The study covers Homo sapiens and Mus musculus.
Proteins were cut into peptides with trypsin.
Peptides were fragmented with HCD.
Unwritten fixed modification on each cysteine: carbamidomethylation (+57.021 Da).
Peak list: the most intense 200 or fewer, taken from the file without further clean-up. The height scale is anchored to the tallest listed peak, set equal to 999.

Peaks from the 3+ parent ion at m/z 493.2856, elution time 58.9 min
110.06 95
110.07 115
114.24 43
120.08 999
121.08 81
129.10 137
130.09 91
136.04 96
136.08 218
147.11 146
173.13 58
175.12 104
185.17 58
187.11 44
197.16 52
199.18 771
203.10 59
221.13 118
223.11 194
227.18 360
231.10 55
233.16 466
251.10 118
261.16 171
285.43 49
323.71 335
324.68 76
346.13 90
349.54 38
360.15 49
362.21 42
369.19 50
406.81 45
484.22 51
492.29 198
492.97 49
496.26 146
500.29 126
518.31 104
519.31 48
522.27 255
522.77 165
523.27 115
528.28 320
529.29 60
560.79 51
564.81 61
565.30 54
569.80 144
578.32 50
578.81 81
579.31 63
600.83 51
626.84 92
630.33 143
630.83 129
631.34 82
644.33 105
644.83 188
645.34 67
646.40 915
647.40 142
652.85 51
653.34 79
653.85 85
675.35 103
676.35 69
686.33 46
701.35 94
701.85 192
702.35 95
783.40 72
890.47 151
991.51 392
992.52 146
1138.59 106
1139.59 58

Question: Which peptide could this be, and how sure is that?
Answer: IILFTEDPRVFK
Match confidence: confident, 99%
Other candidates: -

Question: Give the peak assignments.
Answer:
120.08: F immonium
121.08: F immonium 13C
129.10: y1-H2O
130.09: y1-NH3
147.11: y1
199.18: a2
227.18: b2
231.10: internal-TE
233.16: internal-LF-CO
261.16: internal-LF
323.71: y5++
346.13: internal-TED
369.19: internal-DPR
496.26: y8++
560.79: y9-H2O++
569.80: y9++
646.40: y5
647.40: y5 13C
890.47: y7
991.51: y8
992.52: y8 13C
1138.59: y9
1139.59: y9 13C